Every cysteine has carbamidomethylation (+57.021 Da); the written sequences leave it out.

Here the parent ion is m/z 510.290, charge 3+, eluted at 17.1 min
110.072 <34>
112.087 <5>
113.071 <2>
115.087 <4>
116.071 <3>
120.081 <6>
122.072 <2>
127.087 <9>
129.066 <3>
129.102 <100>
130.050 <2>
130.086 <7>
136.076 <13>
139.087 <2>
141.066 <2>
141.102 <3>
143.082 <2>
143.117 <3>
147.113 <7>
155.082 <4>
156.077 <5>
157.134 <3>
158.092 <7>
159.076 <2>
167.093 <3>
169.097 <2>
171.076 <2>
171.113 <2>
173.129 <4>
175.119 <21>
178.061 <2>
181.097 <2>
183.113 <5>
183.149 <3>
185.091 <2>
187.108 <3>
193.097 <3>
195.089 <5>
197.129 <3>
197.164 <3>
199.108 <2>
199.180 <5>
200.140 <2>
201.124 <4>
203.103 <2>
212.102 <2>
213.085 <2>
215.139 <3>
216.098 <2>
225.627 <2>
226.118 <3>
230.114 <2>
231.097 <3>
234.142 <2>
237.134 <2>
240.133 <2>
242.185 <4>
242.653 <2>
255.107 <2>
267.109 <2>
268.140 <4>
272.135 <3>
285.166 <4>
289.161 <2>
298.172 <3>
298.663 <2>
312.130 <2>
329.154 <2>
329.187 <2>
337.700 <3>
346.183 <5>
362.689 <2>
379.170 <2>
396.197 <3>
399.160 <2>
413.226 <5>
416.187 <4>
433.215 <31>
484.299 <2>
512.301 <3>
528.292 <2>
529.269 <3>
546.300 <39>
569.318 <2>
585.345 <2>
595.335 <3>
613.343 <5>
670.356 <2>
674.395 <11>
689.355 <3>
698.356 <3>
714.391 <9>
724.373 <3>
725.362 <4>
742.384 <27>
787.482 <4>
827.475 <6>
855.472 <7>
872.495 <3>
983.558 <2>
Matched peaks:
y_5: 546.300
y_4: 433.215
b_6: 742.384
y_1: 175.119
y_6: 674.395
a_6: 714.391
b_7: 855.472
y_1-NH3: 158.092
a_7: 827.475
b_5: 613.343
y_3: 346.183
imm R-NH3: 112.087
b_3: 413.226
b_2-NH3: 268.140
y_4-NH3: 416.187
b_2: 285.166
y_7: 787.482
b_6-NH3: 725.362
b_5-H2O: 595.335
b_6-H2O: 724.373
y_5-NH3: 529.269
y_6^2: 337.700
y_2-NH3: 272.135
b_5-H2O^2: 298.172
b_3-NH3: 396.197
y_5-H2O: 528.292
y_2: 289.161
b_8: 983.558
y_6-NH3^2: 329.187
y_3-NH3: 329.154
a_5: 585.345
b_6-H2O^2: 362.689
b_5-NH3^2: 298.663
Peptide matches: {"QRQVTELKLSGNR": "secure, 99%"}
Modified residues: none | Intensity explained: 41% | Measured neutral mass: 1527.848 Da | Residues the ladder does not order: Q1-R2, V4-T5

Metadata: Proteins were proteolysed with trypsin. Fragmented using HCD.